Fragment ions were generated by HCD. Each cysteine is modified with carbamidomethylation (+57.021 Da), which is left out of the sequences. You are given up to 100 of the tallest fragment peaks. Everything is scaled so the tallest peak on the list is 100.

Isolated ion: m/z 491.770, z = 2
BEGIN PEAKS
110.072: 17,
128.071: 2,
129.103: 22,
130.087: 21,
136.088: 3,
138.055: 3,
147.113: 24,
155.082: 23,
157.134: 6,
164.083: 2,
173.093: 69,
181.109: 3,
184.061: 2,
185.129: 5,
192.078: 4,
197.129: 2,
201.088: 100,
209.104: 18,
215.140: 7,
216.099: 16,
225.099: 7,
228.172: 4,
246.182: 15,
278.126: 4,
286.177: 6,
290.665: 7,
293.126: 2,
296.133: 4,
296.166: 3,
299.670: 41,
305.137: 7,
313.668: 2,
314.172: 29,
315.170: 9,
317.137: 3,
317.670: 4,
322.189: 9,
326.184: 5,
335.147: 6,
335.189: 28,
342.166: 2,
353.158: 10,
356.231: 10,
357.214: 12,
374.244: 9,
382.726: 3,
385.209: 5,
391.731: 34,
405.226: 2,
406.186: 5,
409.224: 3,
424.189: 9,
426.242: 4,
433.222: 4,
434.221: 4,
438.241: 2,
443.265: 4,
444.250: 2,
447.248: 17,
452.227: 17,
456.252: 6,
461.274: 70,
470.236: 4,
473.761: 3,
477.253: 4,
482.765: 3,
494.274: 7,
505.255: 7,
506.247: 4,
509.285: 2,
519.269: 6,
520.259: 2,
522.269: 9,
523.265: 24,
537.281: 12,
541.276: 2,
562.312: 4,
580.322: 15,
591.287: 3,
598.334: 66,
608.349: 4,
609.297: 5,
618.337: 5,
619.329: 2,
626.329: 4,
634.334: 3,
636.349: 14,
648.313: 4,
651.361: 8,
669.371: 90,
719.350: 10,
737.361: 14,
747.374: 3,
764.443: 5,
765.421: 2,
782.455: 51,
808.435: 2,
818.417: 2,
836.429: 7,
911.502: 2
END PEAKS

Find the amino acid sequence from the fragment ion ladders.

The precursor is at m/z 491.770, its charge is 2+, and its neutral mass is 981.525 Da.

y ladder, read from the C-terminal end, beginning with water plus a proton (19.018):
y1 147.113: +128.095 = K
y2 246.182: +99.069 = V
y3 374.244: +128.062 = Q
y4 461.274: +87.030 = S
y5 598.334: +137.060 = H
y6 669.371: +71.037 = A
y7 782.455: +113.084 = L/I
y8 911.502: +129.047 = E
Subtracting the last y ion from MH+: 71.03 = A

Start at 1.007 (a proton) and follow the b series from the N-terminus:
b2 201.088: +200.081 = possibly A + E
b3 314.172: +113.084 = L/I
b4 385.209: +71.037 = A
b5 522.269: +137.060 = H
b6 609.297: +87.028 = S
b7 737.361: +128.064 = Q
b8 836.429: +99.068 = V
The last b ion falls 128.09 short of MH+ minus water, which corresponds to K

AEIAHSQVK is the matched peptide, and its calculated mass is 981.524 Da. The mass differences alone cannot distinguish L from I.

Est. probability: 99%
Fragment ions: 201.088 = b2 | 669.371 = y6 | 461.274 = y4 | 173.093 = a2 | 598.334 = y5 | 782.455 = y7 | 299.670 = y5++ | 391.731 = y7++ | 314.172 = b3 | 335.189 = y6++ | 147.113 = y1 | 129.103 = y1-H2O | 130.087 = y1-NH3 | 209.104 = int(AH) | 452.227 = int(HSQV) | 110.072 = Imm-H | 447.248 = y8-H2O++ | 216.099 = int(SQ) | 246.182 = y2 | 580.322 = y5-H2O | 737.361 = b7 | 357.214 = y3-NH3 | 356.231 = y3-H2O | 353.158 = int(HSQ) | 719.350 = b7-H2O | 315.170 = int(SQV) | 374.244 = y3 | 522.269 = b5 | 322.189 = int(IAH) | 651.361 = y6-H2O | 494.274 = a5 | 290.665 = y5-H2O++ | 225.099 = int(HS) | 836.429 = b8 | 157.134 = int(IA-CO) | 286.177 = a3 | 456.252 = y8++ | 335.147 = int(HSQ-H2O) | 609.297 = b6 | 764.443 = y7-H2O | 326.184 = y6-H2O++ | 185.129 = int(IA) | 385.209 = b4 | 228.172 = y2-H2O | 443.265 = y4-H2O | 591.287 = b6-H2O | 409.224 = int(IAHS) | 181.109 = int(AH-CO) | 382.726 = y7-H2O++ | 482.765 = prec-H2O++ | 818.417 = b8-H2O | 765.421 = y7-NH3 | 911.502 = y8 | 808.435 = a8 | 444.250 = y4-NH3